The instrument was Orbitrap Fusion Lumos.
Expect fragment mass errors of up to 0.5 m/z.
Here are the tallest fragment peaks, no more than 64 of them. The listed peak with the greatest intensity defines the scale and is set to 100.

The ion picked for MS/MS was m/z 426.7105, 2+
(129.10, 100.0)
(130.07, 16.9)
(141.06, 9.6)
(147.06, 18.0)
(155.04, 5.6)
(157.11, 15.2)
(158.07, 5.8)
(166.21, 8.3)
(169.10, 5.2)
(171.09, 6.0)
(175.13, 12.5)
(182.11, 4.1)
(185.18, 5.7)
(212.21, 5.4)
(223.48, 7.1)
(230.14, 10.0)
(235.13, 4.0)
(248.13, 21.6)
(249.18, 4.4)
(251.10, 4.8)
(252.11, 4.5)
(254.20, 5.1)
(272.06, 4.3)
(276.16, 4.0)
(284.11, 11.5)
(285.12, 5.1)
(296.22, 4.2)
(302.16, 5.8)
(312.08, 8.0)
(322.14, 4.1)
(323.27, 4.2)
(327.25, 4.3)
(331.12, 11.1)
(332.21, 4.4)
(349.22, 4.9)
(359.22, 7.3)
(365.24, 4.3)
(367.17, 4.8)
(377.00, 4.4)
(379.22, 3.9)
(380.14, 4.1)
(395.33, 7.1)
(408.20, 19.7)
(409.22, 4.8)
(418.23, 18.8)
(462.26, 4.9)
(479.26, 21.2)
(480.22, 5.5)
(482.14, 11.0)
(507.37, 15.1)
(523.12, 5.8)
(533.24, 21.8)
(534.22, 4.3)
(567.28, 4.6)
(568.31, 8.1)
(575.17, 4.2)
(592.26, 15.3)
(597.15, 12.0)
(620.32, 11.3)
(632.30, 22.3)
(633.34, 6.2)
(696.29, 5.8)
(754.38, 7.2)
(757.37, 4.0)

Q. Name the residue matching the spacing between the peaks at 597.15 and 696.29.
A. It works out to 99.14, which fits valine (V) (residue mass 99.07).

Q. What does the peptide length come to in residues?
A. 8 residues in total.

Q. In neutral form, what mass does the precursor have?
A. Subtract 1.00728 from the m/z and multiply the result by 2: 851.406 Da.

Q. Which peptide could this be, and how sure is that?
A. GVVDSM[+15.9949]TK (firm)

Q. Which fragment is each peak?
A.
a2	129.10
y1	147.06
b2	157.11
y2-18	230.14
y2	248.13
y4	482.14
y5	597.15
y6	696.29